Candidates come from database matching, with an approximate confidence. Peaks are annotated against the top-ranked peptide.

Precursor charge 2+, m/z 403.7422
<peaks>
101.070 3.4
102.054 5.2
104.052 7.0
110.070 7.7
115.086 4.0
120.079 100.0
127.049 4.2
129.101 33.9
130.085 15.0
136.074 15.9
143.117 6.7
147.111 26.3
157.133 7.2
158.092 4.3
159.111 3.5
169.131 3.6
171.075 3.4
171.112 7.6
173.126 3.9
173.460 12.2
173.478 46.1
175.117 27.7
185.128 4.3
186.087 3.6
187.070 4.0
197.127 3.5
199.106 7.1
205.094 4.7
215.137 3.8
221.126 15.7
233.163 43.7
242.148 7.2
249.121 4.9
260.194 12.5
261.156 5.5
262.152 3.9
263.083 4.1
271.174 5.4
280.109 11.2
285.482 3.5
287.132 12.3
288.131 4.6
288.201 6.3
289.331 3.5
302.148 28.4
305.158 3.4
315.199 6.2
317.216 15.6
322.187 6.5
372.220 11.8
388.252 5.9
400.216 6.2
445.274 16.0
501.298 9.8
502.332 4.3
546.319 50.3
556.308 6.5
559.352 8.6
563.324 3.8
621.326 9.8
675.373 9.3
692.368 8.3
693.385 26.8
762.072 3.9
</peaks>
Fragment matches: imm F = 120.08 | y1-H2O = 129.10 | y1-NH3 = 130.09 | internal GL-CO = 143.12 | y1 = 147.11 | internal GL = 171.11 | internal GAG = 186.09 | internal FT-CO = 221.13 | a2 = 233.16 | internal AGL = 242.15 | internal FT = 249.12 | y2 = 260.19 | b2 = 261.16 | internal TGAG = 287.13 | y3 = 317.22 | y4 = 388.25 | y5 = 445.27 | y6 = 546.32 | y7-H2O = 675.37 | y7 = 693.39
Assignment: LFTGAGLK, 99%
PTMs: none
Chemical formula: C38H63N9O10
Precursor mass error: +0.1 ppm
Share of listed intensity explained: 55%
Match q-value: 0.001
Measured neutral mass: 805.470 Da

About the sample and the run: Material from Labeo rohita was analysed. Experimental condition: material: intestine tissue; treatment: vehicle (PBS injection); time: 48 hours post infection. Digestion: trypsin. Acquisition: HCD on Orbitrap Fusion.